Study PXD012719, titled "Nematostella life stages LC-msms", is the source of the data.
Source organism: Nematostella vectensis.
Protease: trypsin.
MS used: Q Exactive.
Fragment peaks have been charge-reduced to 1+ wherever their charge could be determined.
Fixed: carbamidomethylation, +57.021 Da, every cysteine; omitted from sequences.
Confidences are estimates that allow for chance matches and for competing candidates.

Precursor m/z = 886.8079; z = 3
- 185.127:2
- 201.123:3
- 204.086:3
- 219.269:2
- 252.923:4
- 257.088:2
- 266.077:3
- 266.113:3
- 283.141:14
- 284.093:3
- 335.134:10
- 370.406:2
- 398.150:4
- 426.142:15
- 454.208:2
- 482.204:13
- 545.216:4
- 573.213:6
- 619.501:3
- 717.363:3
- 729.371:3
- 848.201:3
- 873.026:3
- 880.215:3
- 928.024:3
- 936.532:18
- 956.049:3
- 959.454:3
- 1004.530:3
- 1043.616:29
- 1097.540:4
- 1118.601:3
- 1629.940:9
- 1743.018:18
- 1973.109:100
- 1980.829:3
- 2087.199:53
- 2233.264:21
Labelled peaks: 1973.109 -> y16; 1043.616 -> y17^2; 2233.264 -> y18; 936.532 -> y15^2; 1743.018 -> y14; 426.142 -> b4; 1629.940 -> y13; 573.213 -> b5; 545.216 -> a5; 398.150 -> a4; 266.113 -> b3; 928.024 -> y15-NH3^2
Ranked matches:
1. [Gln->pyro-Glu]-QGPCFLTELIQTIFTEQRPKIR - 90%
PTMs: cyclisation to pyroglutamate on the N-terminus
Molecular formula: C120H192N32O34S
Calculated monoisotopic mass: 2657.3999 Da
Mass error: +0.7 ppm
Cleavages seen: 7 of 21
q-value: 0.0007
Source protein: Vitellogenin (NEMVEDRAFT_v1g205229, A7S177)
Precursor neutral mass: 2657.402 Da
Order not shown by the fragments: Q1-P3, I10-R22